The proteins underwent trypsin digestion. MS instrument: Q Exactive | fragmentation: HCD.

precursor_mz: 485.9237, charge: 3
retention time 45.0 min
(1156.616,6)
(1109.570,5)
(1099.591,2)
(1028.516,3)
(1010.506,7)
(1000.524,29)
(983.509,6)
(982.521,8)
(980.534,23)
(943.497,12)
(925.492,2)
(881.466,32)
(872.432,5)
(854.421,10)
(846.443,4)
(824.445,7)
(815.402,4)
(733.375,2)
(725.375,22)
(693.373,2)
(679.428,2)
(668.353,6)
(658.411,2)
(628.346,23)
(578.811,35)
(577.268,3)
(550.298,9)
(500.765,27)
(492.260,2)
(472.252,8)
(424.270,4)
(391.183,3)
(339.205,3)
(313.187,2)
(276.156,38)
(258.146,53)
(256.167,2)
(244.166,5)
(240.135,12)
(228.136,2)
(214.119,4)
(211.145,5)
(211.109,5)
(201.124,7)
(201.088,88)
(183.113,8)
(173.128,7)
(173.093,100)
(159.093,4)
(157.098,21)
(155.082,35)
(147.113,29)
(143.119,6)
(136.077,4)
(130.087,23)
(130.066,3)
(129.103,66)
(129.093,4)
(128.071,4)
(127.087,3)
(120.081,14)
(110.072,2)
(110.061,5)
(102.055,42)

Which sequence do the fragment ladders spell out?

The precursor is at m/z 485.9237, its charge is 3+, and its neutral mass is 1454.749 Da.

Beginning at water plus a proton (19.018), read the y ions from the C-terminus:
y1 147.113: +128.095 = K
y2 276.156: +129.043 = E
y3 391.183: +115.027 = D
y4 577.268: +186.085 = W
y6 846.443: +269.175 = perhaps L/I + R (order unknown)
y7 943.497: +97.054 = P
y8 1000.524: +57.027 = G
y9 1099.591: +99.067 = V
y10 1156.616: +57.025 = G
Gap from the last y ion to MH+: 299.14 = an open gap

Partial sequence: [gap 299.14]GVGP[gap 269.175]WDEK.

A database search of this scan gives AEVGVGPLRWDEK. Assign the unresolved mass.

299.14: AEV, 299.148 by calculation
269.175: LR, 269.185 by calculation
The peptide's calculated mass is 1454.752 Da.

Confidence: 99%
Peak identities:
173.093	a2
201.088	b2
129.103	y1-18
258.146	y2-18
102.055	Imm-E
276.156	y2
578.811	y10^2+
155.082	int. GP
1000.524	y8
147.113	y1
500.765	y8^2+
628.346	y11^2+
130.087	y1-17
157.098	int. VG
943.497	y7
550.298	y9^2+
982.521	y8-18
472.252	y7^2+
668.353	int. PLRWD
1156.616	y10
211.145	int. PL
159.093	Imm-W
846.443	y6
424.270	int. GPLR
214.119	int. GVG
127.087	int. GP-28
391.183	y3
577.268	y4
130.066	y2-17^2+
925.492	y7-18
256.167	int. VGV
313.187	int. VGVG
1099.591	y9